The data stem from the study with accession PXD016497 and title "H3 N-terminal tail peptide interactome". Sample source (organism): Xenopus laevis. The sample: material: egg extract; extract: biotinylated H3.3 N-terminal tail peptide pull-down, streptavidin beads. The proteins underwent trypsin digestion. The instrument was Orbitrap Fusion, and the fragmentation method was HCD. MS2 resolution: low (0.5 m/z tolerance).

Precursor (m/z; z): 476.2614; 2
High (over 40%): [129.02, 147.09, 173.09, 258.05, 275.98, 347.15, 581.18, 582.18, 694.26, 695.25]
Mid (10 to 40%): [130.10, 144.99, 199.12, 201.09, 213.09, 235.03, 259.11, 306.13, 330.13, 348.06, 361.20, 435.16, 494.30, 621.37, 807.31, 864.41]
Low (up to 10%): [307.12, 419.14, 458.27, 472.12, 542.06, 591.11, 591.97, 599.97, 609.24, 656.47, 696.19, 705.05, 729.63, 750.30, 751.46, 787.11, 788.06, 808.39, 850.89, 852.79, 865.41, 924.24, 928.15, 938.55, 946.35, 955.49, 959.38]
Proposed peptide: SGLISFAEK (prob. 99%)
PTMs: none | Mass error: +1.0 ppm | Backbone bonds with an ion: 8 of 8 | Taxon: Xenopus laevis | Residues whose order the peaks leave open: none
Peak assignments: y1+ = 147.09, y2+ = 275.98, y3+ = 347.15, y4+ = 494.30, y5+ = 581.18, y6+ = 694.26, y7+ = 807.31, y8+ = 864.41, b2+ = 144.99, b3+ = 258.05, b5+ = 458.27, y1-H2O+ = 129.02, y3-NH3+ = 330.13, y7+ isotope = 808.39, y8+ isotope = 865.41